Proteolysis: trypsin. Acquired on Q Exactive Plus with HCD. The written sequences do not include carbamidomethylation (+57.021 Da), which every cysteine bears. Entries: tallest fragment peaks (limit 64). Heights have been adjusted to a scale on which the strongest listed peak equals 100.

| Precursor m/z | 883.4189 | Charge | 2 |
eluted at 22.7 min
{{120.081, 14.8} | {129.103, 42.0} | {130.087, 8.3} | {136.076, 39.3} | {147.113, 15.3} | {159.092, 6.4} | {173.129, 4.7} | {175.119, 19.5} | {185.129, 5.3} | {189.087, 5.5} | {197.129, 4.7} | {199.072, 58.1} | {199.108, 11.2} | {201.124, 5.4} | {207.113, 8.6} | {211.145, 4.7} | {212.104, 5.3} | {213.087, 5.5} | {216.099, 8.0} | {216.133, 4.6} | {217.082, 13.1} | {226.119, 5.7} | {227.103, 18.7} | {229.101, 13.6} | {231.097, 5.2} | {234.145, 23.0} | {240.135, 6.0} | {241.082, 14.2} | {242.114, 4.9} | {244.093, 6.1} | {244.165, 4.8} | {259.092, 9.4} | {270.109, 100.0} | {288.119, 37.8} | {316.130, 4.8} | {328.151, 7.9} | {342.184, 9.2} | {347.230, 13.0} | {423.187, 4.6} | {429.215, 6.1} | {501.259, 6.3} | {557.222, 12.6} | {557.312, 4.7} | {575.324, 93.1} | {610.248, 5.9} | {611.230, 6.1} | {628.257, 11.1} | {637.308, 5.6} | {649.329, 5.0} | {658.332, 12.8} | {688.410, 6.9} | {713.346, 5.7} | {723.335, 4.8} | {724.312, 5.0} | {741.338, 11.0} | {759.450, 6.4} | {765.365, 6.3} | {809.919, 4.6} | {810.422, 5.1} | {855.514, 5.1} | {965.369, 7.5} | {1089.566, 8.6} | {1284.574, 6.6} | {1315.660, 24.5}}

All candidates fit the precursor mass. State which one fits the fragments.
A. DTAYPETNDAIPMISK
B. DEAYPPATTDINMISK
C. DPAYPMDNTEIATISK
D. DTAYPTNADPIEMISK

A, DTAYPETNDAIPMISK. Matched b and y ions: 11 for A, 3 for B, 4 for C and 7 for D.

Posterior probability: 0.99
Peaks accounted for: 270.11 b3-H2O, 575.32 y5, 199.07 b2-H2O, 129.10 y1-H2O, 136.08 imm(Y), 288.12 b3, 1315.66 y12, 234.15 y2, 227.10 PE internal, 147.11 y1, 229.10 PM internal, 217.08 b2, 347.23 y3, 658.33 y12 2+, 557.22 PETND internal, 199.11 PE-CO internal, 628.26 PETNDA internal, 342.18 IPM internal, 1089.57 y10, 130.09 y1-NH3, 216.10 TN internal, 328.15 PET internal, 688.41 y6, 759.45 y7, 429.22 PMIS internal, 189.09 a2, 213.09 ET-H2O internal, 201.12 IS internal, 185.13 AI internal, 231.10 ET internal, 649.33 y12-H2O 2+, 173.13 IS-CO internal, 557.31 y5-H2O, 211.15 IP internal, 216.13 y2-H2O